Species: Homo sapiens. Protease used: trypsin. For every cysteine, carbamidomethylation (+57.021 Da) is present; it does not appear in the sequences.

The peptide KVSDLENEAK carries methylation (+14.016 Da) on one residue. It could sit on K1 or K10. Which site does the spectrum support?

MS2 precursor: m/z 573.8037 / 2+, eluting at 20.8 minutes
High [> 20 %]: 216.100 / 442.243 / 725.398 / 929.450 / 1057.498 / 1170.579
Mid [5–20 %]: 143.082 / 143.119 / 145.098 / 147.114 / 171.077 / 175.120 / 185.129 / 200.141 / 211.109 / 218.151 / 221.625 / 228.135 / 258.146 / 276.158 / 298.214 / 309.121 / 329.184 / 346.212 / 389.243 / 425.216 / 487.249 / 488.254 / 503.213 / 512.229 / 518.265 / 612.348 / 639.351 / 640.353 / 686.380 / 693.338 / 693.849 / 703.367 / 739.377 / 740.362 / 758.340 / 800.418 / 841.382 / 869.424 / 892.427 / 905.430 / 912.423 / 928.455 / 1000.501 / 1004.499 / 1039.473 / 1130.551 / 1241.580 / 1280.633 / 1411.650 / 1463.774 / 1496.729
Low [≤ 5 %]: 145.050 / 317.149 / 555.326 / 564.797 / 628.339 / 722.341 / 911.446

Modification at K1 explains y1 at 147.114, y2 at 218.151 and b8 at 929.450; modification at K10 does not. The peptide is K(+14.02)VSDLENEAK; the site is K1.

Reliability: 0.90
Assignments:
147.114: y1
218.151: y2
703.367: y6
905.430: y8
1004.499: y9
686.380: b6
800.418: b7
929.450: b8
1000.501: b9
200.141: y2-H2O
329.184: y3-H2O
911.446: b8-H2O
912.423: b8-NH3
564.797: parent-H2O²⁺